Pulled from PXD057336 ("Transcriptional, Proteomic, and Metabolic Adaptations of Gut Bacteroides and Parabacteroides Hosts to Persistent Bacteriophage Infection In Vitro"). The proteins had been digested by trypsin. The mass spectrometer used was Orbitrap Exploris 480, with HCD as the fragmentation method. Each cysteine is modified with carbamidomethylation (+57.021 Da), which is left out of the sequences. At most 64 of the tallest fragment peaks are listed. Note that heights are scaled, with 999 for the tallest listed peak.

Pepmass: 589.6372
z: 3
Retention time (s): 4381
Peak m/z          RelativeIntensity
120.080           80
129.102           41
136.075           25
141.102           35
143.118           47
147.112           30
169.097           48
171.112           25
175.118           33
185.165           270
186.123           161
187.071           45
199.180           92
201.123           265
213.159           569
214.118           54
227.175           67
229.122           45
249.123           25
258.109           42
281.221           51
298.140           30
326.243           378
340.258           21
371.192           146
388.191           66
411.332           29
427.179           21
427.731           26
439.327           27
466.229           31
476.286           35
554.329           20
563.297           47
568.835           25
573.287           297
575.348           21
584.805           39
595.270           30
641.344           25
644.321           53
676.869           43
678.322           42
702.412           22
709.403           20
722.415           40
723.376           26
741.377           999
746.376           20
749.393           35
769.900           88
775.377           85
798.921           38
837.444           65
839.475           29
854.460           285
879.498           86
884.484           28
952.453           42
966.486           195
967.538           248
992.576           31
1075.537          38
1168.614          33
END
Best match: DIGEALNSGAHLTALER [99%]
Elemental formula: C74H123N23O27 | Matched intensity: 35% | Backbone bonds with an ion: 9 of 16 | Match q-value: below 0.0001 | Observed mass: 1765.890 Da | Order taken from the database: D1-I2, N7-S8, G9-A10, L12-E16
Fragment assignments: 175.118 y1; 702.412 y6; 839.475 y7; 967.538 y9; 1168.614 y11; 584.805 y11^2+; 641.344 y12^2+; 676.869 y13^2+; 741.377 y14^2+; 769.900 y15^2+; 229.122 b2; 723.376 b15-18^2+; 201.123 a2; 258.109 int. GEA; 371.192 int. IGEA
Further peaks fit a co-eluting peptide: VLILPAPAEEK (2+, m/z 590.35): 147.112 y1; 213.159 b2; 326.243 b3; 439.327 b4; 573.287 y5; 644.321 y6; 854.460 y8